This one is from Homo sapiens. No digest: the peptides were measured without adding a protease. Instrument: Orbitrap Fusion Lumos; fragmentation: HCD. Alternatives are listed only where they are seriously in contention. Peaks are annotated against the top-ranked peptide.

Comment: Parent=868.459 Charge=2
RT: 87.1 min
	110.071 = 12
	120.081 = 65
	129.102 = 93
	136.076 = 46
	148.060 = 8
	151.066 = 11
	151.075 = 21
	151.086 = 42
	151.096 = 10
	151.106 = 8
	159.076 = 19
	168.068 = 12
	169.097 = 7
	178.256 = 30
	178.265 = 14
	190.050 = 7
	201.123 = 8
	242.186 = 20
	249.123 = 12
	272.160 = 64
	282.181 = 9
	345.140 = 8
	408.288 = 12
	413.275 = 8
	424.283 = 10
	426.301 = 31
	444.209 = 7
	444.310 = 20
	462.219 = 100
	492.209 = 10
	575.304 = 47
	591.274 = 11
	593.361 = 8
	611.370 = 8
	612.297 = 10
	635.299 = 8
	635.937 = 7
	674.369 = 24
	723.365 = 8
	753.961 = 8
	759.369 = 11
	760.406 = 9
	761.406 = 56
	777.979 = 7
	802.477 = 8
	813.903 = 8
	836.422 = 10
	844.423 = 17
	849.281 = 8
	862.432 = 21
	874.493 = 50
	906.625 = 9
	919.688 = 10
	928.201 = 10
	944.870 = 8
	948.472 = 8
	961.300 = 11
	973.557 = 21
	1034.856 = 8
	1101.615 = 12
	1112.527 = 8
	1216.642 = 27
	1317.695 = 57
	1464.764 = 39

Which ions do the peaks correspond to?
y(1) 148.060 | y(4) 462.219 | y(5) 575.304 | y(6) 674.369 | y(7) 761.406 | y(8) 874.493 | y(9) 973.557 | y(10) 1101.615 | y(11) 1216.642 | y(12) 1317.695 | y(13) 1464.764 | b(2) 159.076 | b(3) 272.160 | b(6) 635.299 | b(8) 862.432 | y(4)-H2O 444.209 | b(8)-H2O 844.423 | internal-LS 201.123 | internal-LK 242.186 | internal-FT 249.123 | internal-TDQ 345.140 | internal-LSVL 413.275 | internal-FTDQ 492.209 | imm. F 120.081

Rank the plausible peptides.
TGIFTDQVLSVLKGEE
Reliability: firm

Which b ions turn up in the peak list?
b2, b3, b6 and b8.

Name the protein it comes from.
Apolipoprotein C-II (APOC2, P02655), residues 86 to 101.

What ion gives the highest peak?
The annotation at m/z 462.219 is y(4), which stands for the last 4 residues (KGEE), charge 1+.